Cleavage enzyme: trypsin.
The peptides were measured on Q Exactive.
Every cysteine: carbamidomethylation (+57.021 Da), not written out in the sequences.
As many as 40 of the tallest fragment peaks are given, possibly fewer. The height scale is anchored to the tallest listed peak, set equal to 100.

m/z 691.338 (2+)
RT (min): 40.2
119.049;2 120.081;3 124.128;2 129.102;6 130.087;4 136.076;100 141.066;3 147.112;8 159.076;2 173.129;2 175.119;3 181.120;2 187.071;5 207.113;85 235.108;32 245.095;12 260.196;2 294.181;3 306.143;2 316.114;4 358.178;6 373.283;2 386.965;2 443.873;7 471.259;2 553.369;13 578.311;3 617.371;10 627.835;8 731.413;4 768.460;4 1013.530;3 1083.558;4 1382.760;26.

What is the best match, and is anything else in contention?
AYADETNPM(ox)LLK [very strong]

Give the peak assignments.
136.076 → immonium Y
207.113 → a2
235.108 → b2
553.369 → y5-CH4SO
245.095 → int(PM(ox))
617.371 → y5
147.112 → y1
129.102 → y1-H2O
358.178 → int(PM(ox)L)
187.071 → int(AD)
130.087 → y1-NH3
768.460 → y7-CH4SO
316.114 → int(ADE)
731.413 → y6
373.283 → y3
306.143 → b3
260.196 → y2
159.076 → int(AD-CO)

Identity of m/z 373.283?
m/z 373.283, ion y3, the last 3 residues (LLK), charge 1+.

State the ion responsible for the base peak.
Peak m/z 136.076 -> immonium Y: the immonium ion of tyrosine.